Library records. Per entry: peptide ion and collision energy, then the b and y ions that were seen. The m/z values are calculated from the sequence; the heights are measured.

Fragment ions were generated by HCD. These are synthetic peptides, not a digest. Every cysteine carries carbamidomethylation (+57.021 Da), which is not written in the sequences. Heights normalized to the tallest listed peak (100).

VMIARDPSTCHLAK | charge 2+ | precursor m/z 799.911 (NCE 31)
147.113: 10 <y1>,
218.150: 14 <y2>,
231.116: 14 <b2>,
331.234: 19 <y3>,
344.200: 5 <b3>,
468.293: 10 <y4>,
628.324: 10 <y5>,
634.797: 100 <b11++>,
684.856: 10 <y12++>,
686.365: 71 <b6>,
691.339: 95 <b12++>,
726.858: 57 <b13++>,
913.456: 43 <y8>,
971.498: 10 <b9>,
1131.529: 62 <b10>,
1381.672: 14 <b12>

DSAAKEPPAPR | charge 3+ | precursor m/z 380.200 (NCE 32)
175.119: 18 <y1>,
203.066: 14 <b2>,
220.634: 8 <y4++>,
269.161: 23 <y5++>,
272.172: 40 <y2>,
274.103: 10 <b3>,
343.209: 23 <y3>,
345.140: 7 <b4>,
397.730: 3 <y7++>,
433.248: 2 <y8++>,
440.262: 100 <y4>,
468.767: 1 <y9++>,
473.235: 2 <b5>,
537.314: 98 <y5>,
602.278: 19 <b6>,
666.357: 13 <y6>,
699.331: 5 <b7>,
794.452: 3 <y7>

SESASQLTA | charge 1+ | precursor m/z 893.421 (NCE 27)
191.103: 6 <y2>,
217.082: 15 <b2>,
304.114: 16 <b3>,
304.187: 8 <y3>,
375.151: 23 <b4>,
432.245: 19 <y4>,
462.183: 22 <b5>,
519.277: 13 <y5>,
590.242: 58 <b6>,
677.346: 8 <y7>,
703.326: 100 <b7>,
804.373: 36 <b8>

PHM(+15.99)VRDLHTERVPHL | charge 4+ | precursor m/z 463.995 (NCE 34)
132.102: 54 <y1>,
235.119: 100 <b2>,
269.161: 33 <y2>,
311.195: 4 <y5++>,
330.182: 1 <y8+++>,
334.836: 2 <b8+++>,
366.214: 25 <y3>,
375.716: 2 <y6++>,
376.679: 8 <b6++>,
382.154: 4 <b3>,
406.219: 5 <y10+++>,
426.240: 12 <y7++>,
433.221: 8 <b7++>,
463.567: 39 <b11+++>,
465.282: 2 <y4>,
491.276: 9 <y12+++>,
494.770: 25 <y8++>,
496.589: 42 <b12+++>,
501.751: 5 <b8++>,
528.940: 18 <b13+++>,
540.288: 19 <y13+++>,
551.312: 27 <y9++>,
574.627: 11 <b14+++>,
585.974: 54 <y14+++>,
608.825: 4 <y10++>,
621.383: 6 <y5>,
637.324: 6 <b5>,
694.846: 6 <b11++>,
736.410: 19 <y12++>,
744.380: 12 <b12++>,
750.426: 11 <y6>,
752.351: 7 <b6>,
809.928: 5 <y13++>,
851.473: 31 <y7>,
865.435: 4 <b7>,
988.532: 4 <y8>

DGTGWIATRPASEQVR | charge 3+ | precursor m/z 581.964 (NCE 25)
173.056: 3 <b2>,
274.103: 7 <b3>,
331.125: 3 <b4>,
393.709: 1 <y7++>,
471.759: 5 <y8++>,
517.204: 9 <b5>,
522.283: 14 <y9++>,
557.802: 73 <y10++>,
614.344: 100 <y11++>,
630.288: 3 <b6>,
707.383: 36 <y12++>,
735.894: 58 <y13++>,
786.410: 14 <y7>

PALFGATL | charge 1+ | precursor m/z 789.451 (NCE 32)
169.097: 69 <b2>,
233.150: 12 <y2>,
282.181: 100 <b3>,
429.250: 27 <b4>,
486.271: 19 <b5>,
508.277: 15 <y5>,
557.308: 33 <b6>,
621.361: 3 <y6>,
658.356: 14 <b7>

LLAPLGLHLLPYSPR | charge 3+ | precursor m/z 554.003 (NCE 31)
175.119: 4 <y1>,
227.175: 88 <b2>,
272.172: 7 <y2>,
298.213: 14 <b3>,
310.164: 11 <y5++>,
359.204: 7 <y3>,
491.777: 18 <y8++>,
522.267: 4 <y4>,
548.319: 3 <y9++>,
576.830: 15 <y10++>,
619.320: 96 <y5>,
633.372: 18 <y11++>,
681.898: 100 <y12++>,
717.417: 84 <y13++>,
732.404: 39 <y6>,
773.959: 9 <y14++>,
815.514: 18 <b8>,
845.488: 33 <y7>,
928.598: 3 <b9>,
982.547: 36 <y8>,
1095.631: 4 <y9>,
1152.652: 13 <y10>,
1265.736: 5 <y11>

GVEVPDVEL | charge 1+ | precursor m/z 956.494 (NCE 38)
132.102: 1 <y1>,
157.097: 100 <b2>,
261.145: 7 <y2>,
286.140: 60 <b3>,
360.213: 4 <y3>,
385.208: 3 <b4>,
572.293: 11 <y5>,
597.288: 4 <b6>

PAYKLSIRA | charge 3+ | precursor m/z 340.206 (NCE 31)
169.097: 28 <b2>,
230.631: 2 <b4++>,
246.156: 7 <y2>,
287.173: 4 <b5++>,
332.160: 11 <b3>,
344.229: 19 <y6++>,
359.240: 17 <y3>,
425.761: 9 <y7++>,
446.272: 100 <y4>,
460.255: 3 <b4>,
461.279: 5 <y8++>,
559.356: 76 <y5>,
687.451: 36 <y6>,
850.515: 3 <y7>

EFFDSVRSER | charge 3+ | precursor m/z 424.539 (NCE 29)
175.119: 8 <y1>,
274.151: 2 <y4++>,
323.685: 4 <y5++>,
367.201: 61 <y6++>,
391.194: 4 <y3>,
424.715: 99 <y7++>,
498.249: 100 <y8++>,
571.783: 7 <y9++>

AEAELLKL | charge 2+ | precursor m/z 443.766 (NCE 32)
132.102: 13 <y1>,
201.087: 100 <b2>,
260.197: 69 <y2>,
272.124: 10 <b3>,
373.281: 21 <y3>,
401.167: 6 <b4>,
486.365: 16 <y4>,
514.251: 4 <b5>,
615.408: 10 <y5>,
686.445: 47 <y6>,
815.487: 5 <y7>